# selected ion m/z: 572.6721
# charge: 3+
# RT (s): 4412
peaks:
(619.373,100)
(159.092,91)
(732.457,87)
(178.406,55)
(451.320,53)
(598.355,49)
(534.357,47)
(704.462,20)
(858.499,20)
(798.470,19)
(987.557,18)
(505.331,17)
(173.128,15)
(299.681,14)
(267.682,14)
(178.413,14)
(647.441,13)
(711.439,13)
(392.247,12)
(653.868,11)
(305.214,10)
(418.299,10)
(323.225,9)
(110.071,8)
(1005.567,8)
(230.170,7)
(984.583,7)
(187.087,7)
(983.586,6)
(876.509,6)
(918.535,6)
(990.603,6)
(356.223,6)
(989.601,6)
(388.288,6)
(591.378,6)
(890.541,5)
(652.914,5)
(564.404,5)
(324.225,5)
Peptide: [+304.2071]-SLNLWSIM[+15.9949]K[+304.2071] 99%
Theoretical neutral mass: 1714.9937 Da
Mass error: +0.4 ppm
Backbone bonds with an ion: 8 of 8
Precursor neutral mass: 1714.994 Da
Order not shown by the fragments: none
Fragment matches: {"159.092": "imm(W)", "267.682": "y2-CH4SO++", "299.681": "y2++", "305.214": "whole tag", "324.225": "y3-CH4SO++", "356.223": "y3++", "392.247": "b1+", "451.320": "y1+", "505.331": "b2+", "534.357": "y2-CH4SO+", "591.378": "a3+", "598.355": "y2+", "619.373": "b3+", "647.441": "y3-CH4SO+", "704.462": "a4+", "711.439": "y3+", "732.457": "b4+", "798.470": "y4+", "858.499": "prec++", "890.541": "a5+", "918.535": "b5+", "987.557": "b6-H2O+", "1005.567": "b6+"}

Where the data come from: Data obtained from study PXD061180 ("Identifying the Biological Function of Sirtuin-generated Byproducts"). Sample: Homo sapiens. Experimental condition: strain: HCT116; material: cell lysate; extract: soluble fraction after 48-58 °C heat gradient; multiplexed treatments: water control, O-acetyl-ADP-ribose, ADP-ribose, nicotinamide, NAD, AMP (1 mM each). The proteins were cleaved with trypsin. The mass spectrometer used was Orbitrap Fusion Lumos, with HCD as the fragmentation method.